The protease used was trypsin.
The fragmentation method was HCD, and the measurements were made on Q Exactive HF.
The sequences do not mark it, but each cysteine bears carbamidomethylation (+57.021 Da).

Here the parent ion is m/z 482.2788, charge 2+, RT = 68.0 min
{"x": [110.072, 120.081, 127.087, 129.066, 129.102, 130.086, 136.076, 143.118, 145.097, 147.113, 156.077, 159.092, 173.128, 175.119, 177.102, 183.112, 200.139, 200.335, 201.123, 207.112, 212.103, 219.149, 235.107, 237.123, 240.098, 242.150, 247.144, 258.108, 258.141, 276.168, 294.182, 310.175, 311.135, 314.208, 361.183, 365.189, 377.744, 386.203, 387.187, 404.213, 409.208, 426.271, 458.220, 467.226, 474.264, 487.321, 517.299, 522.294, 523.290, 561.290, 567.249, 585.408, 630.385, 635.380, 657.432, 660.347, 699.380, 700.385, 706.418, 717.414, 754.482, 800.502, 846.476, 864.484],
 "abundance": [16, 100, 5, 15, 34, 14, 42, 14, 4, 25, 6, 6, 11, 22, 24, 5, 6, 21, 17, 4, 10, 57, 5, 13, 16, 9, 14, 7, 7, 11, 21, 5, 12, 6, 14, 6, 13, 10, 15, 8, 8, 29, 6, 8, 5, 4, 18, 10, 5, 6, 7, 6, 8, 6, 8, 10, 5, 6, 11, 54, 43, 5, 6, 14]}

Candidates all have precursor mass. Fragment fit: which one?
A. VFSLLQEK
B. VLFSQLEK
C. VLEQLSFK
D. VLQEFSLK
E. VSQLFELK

A = VFSLLQEK. In terms of matched b and y ions, the counts are 7 for A, 3 for B, 3 for C, 2 for D and 2 for E.

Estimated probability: 99%
Ions assigned:
ion	m/z
y(1)	147.113
y(3)	404.213
y(4)	517.299
y(5)	630.385
y(6)	717.414
y(7)	864.484
b(2)	247.144
y(1)-H2O	129.102
y(1)-NH3	130.086
y(3)-H2O	386.203
y(3)-NH3	387.187
y(6)-NH3	700.385
y(7)-H2O	846.476
a(2)	219.149
SLL internal	314.208
immonium F	120.081